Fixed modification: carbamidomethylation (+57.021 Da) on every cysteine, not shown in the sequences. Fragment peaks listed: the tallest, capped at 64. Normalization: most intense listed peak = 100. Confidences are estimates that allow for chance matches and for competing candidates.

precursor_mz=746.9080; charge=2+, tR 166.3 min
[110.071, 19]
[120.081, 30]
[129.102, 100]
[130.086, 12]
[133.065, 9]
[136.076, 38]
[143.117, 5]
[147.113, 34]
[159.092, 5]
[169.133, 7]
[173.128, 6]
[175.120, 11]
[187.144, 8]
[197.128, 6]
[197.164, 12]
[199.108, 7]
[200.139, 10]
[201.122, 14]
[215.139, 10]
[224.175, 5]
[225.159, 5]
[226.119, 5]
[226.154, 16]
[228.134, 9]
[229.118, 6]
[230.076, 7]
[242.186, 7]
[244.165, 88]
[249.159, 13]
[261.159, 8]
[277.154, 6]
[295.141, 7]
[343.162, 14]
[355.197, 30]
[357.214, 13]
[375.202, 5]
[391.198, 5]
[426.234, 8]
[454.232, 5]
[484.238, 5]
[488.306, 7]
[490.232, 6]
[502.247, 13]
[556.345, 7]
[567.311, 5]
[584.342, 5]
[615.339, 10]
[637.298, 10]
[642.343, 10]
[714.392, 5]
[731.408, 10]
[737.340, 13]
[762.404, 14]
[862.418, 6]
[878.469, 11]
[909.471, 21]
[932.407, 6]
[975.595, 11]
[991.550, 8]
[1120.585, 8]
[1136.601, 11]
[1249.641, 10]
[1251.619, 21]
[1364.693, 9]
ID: KLDNLFFIEEPK
Assignment confidence: 0.99
Monoisotopic mass: 1491.7973 Da; Mass error: +2.8 ppm; Share of listed intensity explained: 71%; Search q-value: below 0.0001; Measured neutral mass: 1491.801 Da; Residues the ladder does not order: N4-L5
Ion assignments:
[110.071, 19] <unassigned>
[120.081, 30] <Imm-F>
[129.102, 100] <y(1)-H2O>
[130.086, 12] <y(1)-NH3>
[133.065, 9] <unassigned>
[136.076, 38] <unassigned>
[143.117, 5] <unassigned>
[147.113, 34] <y(1)>
[159.092, 5] <unassigned>
[169.133, 7] <unassigned>
[173.128, 6] <unassigned>
[175.120, 11] <unassigned>
[187.144, 8] <unassigned>
[197.128, 6] <unassigned>
[197.164, 12] <unassigned>
[199.108, 7] <unassigned>
[200.139, 10] <internal NL-CO>
[201.122, 14] <internal LD-CO>
[215.139, 10] <unassigned>
[224.175, 5] <b(2)-H2O>
[225.159, 5] <b(2)-NH3>
[226.119, 5] <unassigned>
[226.154, 16] <y(2)-H2O>
[228.134, 9] <internal NL>
[229.118, 6] <internal LD>
[230.076, 7] <internal DN>
[242.186, 7] <b(2)>
[244.165, 88] <y(2)>
[249.159, 13] <unassigned>
[261.159, 8] <internal LF>
[277.154, 6] <unassigned>
[295.141, 7] <internal FF>
[343.162, 14] <internal LDN>
[355.197, 30] <y(3)-H2O>
[357.214, 13] <b(3)>
[375.202, 5] <internal NLF>
[391.198, 5] <unassigned>
[426.234, 8] <unassigned>
[454.232, 5] <b(4)-NH3>
[484.238, 5] <y(4)-H2O>
[488.306, 7] <unassigned>
[490.232, 6] <internal DNLF>
[502.247, 13] <y(4)>
[556.345, 7] <a(5)>
[567.311, 5] <b(5)-NH3>
[584.342, 5] <b(5)>
[615.339, 10] <y(5)>
[637.298, 10] <unassigned>
[642.343, 10] <unassigned>
[714.392, 5] <b(6)-NH3>
[731.408, 10] <b(6)>
[737.340, 13] <unassigned>
[762.404, 14] <y(6)>
[862.418, 6] <unassigned>
[878.469, 11] <b(7)>
[909.471, 21] <y(7)>
[932.407, 6] <unassigned>
[975.595, 11] <unassigned>
[991.550, 8] <b(8)>
[1120.585, 8] <b(9)>
[1136.601, 11] <y(9)>
[1249.641, 10] <b(10)>
[1251.619, 21] <y(10)>
[1364.693, 9] <y(11)>

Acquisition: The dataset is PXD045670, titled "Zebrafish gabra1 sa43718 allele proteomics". Sampled organism(s): Danio rerio. Experimental condition: material: whole brain homogenate. The proteins underwent trypsin digestion. Spectra from Q Exactive.